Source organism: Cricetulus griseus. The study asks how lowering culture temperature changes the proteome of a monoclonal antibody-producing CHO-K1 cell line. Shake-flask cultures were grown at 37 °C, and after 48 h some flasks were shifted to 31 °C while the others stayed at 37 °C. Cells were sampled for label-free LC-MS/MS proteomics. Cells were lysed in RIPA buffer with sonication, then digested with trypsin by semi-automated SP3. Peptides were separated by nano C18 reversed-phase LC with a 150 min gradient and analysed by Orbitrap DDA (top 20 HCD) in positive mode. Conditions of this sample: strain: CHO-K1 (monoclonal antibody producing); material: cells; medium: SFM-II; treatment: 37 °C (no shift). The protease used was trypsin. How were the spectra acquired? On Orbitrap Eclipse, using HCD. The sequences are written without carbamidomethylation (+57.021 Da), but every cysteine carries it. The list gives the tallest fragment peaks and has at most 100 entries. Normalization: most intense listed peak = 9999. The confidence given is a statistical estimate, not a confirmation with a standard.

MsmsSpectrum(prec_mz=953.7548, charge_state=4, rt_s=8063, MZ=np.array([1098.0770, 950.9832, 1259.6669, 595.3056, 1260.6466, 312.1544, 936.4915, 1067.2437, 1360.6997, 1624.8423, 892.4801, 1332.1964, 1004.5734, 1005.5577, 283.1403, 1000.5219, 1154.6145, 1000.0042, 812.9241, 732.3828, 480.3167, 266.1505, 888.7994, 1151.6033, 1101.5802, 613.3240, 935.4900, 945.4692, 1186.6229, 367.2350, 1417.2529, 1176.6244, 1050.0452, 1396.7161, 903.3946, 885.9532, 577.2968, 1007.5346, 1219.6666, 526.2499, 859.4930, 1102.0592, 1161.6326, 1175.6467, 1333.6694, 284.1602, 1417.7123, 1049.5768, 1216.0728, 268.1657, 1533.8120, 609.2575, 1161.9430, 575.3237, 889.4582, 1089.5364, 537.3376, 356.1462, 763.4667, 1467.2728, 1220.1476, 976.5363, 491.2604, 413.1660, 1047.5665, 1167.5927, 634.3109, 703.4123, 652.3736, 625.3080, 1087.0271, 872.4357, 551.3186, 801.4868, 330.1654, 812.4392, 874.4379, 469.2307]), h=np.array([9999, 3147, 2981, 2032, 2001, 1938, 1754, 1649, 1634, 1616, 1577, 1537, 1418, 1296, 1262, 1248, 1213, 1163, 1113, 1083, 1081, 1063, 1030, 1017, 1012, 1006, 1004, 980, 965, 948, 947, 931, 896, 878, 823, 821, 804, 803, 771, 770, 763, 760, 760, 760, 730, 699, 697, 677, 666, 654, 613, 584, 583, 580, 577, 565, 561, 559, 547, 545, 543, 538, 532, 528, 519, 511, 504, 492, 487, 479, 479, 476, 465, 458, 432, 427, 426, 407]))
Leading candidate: DTLPSVPGIVLGPEELPVEVVQFHPTSDGVLVSTAGR (confidence 0.90)
Modified residues: none | Calculated mass: 3811.0044 Da | Precursor mass error: -3.7 ppm | Explained intensity: 49% | Bonds covered: 15 of 36 | Observed mass: 3810.990 Da
Peak identities: 266.1505 (internal PSV-18), 268.1657 (internal PGI), 284.1602 (internal PSV), 312.1544 (b3-18), 330.1654 (b3), 356.1462 (internal PEE), 367.2350 (internal VPGI), 413.1660 (internal GPEE), 469.2307 (internal PEEL), 480.3167 (internal PGIVL), 491.2604 (y5), 537.3376 (internal PGIVLG), 551.3186 (internal PSVPGI), 595.3056 (b6-18), 613.3240 (b6), 703.4123 (y7), 732.3828 (y21^3+), 859.4930 (y9), 885.9532 (y17^2+), 935.4900 (y18^2+), 1000.0042 (y19^2+), 1067.2437 (y31^3+), 1098.0770 (y21^2+), 1154.6145 (y22^2+), 1161.6326 (y34^3+), 1259.6669 (y13), 1332.1964 (y25^2+), 1360.6997 (y26^2+), 1396.7161 (y14), 1417.2529 (y27^2+)